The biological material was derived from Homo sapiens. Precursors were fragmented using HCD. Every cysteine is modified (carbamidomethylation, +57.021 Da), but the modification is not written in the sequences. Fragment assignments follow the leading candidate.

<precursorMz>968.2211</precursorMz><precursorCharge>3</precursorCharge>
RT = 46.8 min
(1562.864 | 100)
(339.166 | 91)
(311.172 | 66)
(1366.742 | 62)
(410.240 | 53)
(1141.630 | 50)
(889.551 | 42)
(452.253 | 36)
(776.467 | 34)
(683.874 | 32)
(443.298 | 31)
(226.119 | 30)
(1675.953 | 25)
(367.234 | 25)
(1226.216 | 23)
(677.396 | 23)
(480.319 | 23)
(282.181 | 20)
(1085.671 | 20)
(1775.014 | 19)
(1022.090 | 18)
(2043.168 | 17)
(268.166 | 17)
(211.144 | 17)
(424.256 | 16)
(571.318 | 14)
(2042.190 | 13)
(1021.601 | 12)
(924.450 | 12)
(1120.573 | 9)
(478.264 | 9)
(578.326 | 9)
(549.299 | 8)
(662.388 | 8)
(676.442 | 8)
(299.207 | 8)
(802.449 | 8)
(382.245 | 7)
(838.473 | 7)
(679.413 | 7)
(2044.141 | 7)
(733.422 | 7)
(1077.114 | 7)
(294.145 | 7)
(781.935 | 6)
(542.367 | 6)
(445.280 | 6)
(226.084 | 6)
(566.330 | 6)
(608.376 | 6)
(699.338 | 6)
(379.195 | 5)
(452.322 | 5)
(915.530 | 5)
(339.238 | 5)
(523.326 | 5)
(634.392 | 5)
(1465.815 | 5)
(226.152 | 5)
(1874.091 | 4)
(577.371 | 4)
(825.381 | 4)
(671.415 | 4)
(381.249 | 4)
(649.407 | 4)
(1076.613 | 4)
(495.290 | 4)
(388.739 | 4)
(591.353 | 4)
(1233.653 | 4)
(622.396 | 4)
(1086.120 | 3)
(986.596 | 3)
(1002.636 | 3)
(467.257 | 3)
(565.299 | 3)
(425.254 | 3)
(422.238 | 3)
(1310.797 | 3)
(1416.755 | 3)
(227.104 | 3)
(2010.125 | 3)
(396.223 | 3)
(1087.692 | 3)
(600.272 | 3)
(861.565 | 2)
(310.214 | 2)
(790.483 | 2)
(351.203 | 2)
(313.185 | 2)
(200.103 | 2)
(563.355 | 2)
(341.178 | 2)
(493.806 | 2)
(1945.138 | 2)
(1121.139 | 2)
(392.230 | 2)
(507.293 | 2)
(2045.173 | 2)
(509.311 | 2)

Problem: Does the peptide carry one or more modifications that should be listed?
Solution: Yes. The peptide carries the following: cyclisation to pyroglutamate on the N-terminus.

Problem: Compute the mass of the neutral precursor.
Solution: Taking the proton mass 1.00728 off the m/z and then multiplying by 3 gives 2901.641 Da.

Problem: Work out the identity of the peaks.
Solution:
y4	443.298
y5 +V	542.367
y6 +E	671.415
y7 +M	802.449
y8 +I	915.530
y10 +PE	1141.630
y10++	571.318
y12 +PQ	1366.742
y12++	683.874
y13 +V	1465.815
y14 +P	1562.864
y14++	781.935
y15 +L	1675.953
y15++	838.473
y16 +V	1775.014
y17 +V	1874.091
y18 +A	1945.138
y19 +P	2042.190
y19++	1021.601
y21++ +AQ	1121.139
y23++ +PL	1226.216
b2 +[Gln->pyro-Glu]-QN	226.084
b3 +I	339.166
b4 +L	452.253
b5 +P	549.299
b6 +L	662.388
b7 +A	733.422
y20-H2O++	1076.613
y20-NH3++	1077.114
a3	311.172
a4	424.256
a6	634.392
int AQ	200.103
int LP	211.144
int QP	226.119
int PE	227.104
int PAV	268.166
int PLA	282.181
int VLP	310.214
int PAVV	367.234
int QPAV	396.223
int PLAQ	410.240
int PVPQ	422.238
int PAVVL	480.319
int PLAQP	507.293
int PQPEI	565.299
int PAVVLP	577.371
int PLAQPA	578.326
int PEIME	600.272
int PEIMEV	699.338

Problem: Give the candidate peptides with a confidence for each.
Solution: {"[Gln->pyro-Glu]-QNILPLAQPAVVLPVPQPEIMEVPKAK": "almost certain"}

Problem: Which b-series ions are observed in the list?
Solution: b2, b3, b4, b5, b6 and b7.